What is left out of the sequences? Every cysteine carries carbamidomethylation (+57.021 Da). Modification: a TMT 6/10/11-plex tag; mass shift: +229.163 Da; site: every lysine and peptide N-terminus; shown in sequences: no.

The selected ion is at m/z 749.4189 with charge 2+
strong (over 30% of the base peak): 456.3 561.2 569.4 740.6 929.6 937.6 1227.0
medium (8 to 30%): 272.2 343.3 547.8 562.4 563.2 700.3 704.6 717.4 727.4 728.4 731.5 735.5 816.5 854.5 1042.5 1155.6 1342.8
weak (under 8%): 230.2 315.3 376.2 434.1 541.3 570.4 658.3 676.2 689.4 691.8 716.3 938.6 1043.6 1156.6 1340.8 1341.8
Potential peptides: {"LLLPGVDCEPR": "99%"}
Modified residues: only the fixed ones | Molecular formula: C63[13C]4H113N16[15N]O19S | Calculated monoisotopic mass: 1496.8224 Da | Explained intensity: 69% | Order not shown by the fragments: P4-V6, C8-E9, P10-R11
Peaks accounted for: 929.6 (y8); 569.4 (b3); 561.2 (y4); 456.3 (b2); 937.6 (b7); 740.6 (prec-H2O²⁺); 272.2 (y2); 1155.6 (y10); 343.3 (b1); 1042.5 (y9); 562.4 (y4 M+1); 1043.6 (y9 M+1); 938.6 (b7 M+1); 315.3 (a1); 570.4 (b3 M+1); 1156.6 (y10 M+1); 658.3 (y5-H2O); 676.2 (y5)

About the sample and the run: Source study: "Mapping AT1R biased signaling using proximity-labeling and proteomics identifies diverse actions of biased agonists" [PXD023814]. The specimen is from Homo sapiens. The protease used was trypsin. Tandem mass spectra were obtained by CID. MS2 resolution: low (0.5 m/z tolerance).